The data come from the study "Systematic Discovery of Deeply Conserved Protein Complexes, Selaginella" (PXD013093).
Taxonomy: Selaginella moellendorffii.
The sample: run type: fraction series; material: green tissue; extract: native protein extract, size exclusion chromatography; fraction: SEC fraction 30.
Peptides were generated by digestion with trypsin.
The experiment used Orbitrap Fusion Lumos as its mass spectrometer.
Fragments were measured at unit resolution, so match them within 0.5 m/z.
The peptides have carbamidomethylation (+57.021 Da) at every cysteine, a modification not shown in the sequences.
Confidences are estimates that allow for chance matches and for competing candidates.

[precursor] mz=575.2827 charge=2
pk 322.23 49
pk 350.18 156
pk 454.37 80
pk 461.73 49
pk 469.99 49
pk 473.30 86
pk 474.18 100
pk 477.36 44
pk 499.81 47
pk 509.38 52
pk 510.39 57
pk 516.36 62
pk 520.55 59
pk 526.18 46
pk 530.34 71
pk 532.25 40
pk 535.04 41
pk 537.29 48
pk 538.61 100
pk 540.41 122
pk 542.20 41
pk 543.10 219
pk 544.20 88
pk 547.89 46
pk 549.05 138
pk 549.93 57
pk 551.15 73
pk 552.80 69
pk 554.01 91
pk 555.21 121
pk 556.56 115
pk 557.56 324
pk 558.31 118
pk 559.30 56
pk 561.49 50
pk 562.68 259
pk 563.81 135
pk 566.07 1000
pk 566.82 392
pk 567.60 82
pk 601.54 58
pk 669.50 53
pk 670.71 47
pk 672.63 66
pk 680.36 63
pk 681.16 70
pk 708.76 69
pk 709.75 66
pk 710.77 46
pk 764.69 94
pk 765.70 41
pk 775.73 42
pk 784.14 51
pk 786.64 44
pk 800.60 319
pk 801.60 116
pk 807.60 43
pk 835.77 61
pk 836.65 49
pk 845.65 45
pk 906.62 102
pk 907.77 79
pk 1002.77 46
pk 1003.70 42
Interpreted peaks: 800.60: y7+, 350.18: b2+ +YW, 906.62: b7+, 322.23: a2+, 566.07: p-H2O++, 801.60: y7+ isotope
Leading candidate: YWQELEGPK - probable, 95%
Monoisotopic mass: 1148.5502 Da; Error: +0.5 ppm; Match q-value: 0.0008; Order not fixed by the main ion series: Y1-W2, Q3-G7, P8-K9